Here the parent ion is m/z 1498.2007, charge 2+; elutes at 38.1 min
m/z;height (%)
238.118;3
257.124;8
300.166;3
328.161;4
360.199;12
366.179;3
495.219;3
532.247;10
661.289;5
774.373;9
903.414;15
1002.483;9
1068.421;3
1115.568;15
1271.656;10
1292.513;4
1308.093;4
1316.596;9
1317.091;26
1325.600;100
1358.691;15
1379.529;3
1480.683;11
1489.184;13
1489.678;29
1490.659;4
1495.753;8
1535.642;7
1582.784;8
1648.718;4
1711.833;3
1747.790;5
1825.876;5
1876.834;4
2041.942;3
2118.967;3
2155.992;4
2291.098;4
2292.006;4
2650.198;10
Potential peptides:
1. AANALQQE(me)NSENESHSGVLVELEGDNAR 80%
Precursor neutral mass: 2994.387 Da
Ion assignments:
257.124 → b3
300.166 → a4
328.161 → b4
360.199 → y3
532.247 → y5
661.289 → y6
774.373 → y7
903.414 → y8
1002.483 → y9
1115.568 → y10
1271.656 → y12
1358.691 → y13
1489.184 → p-H2O(2+)
1489.678 → p-NH3(2+)
1495.753 → y14
1582.784 → y15
1711.833 → y16
1825.876 → y17
2041.942 → y19
2155.992 → y20

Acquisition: The digest was prepared with trypsin. The peptide ions were fragmented by HCD; the mass spectrometer was Orbitrap Fusion.